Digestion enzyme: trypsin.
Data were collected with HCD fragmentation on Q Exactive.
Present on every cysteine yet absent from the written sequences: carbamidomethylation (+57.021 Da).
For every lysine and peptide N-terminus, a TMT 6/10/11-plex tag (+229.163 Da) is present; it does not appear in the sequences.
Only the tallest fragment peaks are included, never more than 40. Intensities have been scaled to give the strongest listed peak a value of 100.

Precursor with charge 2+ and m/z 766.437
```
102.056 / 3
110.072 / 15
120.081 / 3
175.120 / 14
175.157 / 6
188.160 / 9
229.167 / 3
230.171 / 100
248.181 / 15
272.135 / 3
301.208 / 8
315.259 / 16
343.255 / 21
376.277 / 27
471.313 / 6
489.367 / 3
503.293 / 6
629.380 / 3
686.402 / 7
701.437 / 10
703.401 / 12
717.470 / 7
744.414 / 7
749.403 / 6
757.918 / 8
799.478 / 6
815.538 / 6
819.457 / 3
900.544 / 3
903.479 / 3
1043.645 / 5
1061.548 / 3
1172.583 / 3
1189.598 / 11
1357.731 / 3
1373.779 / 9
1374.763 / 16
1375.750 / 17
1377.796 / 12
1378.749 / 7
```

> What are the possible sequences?
IQSAGLTETLNR (secure, 99%)

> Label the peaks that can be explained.
m/z 102.056: imm. E
m/z 175.120: y1
m/z 230.171: intact tag
m/z 272.135: y2-NH3
m/z 315.259: a1
m/z 343.255: b1
m/z 471.313: b2
m/z 503.293: y4
m/z 629.380: b4
m/z 686.402: b5
m/z 757.918: parent-NH3^2+
m/z 799.478: b6
m/z 900.544: b7
m/z 903.479: y8
m/z 1061.548: y10
m/z 1172.583: y11-NH3
m/z 1189.598: y11
m/z 1357.731: b11

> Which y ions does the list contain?
y1, y4, y8, y10 and y11.

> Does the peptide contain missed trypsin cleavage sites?
None.

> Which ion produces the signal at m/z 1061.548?
m/z 1061.548, ion y10, the last 10 residues (SAGLTETLNR), charge 1+.

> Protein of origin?
Transforming growth factor-beta-induced protein ig-h3 (TGFBI, Q15582), residues 522 to 533.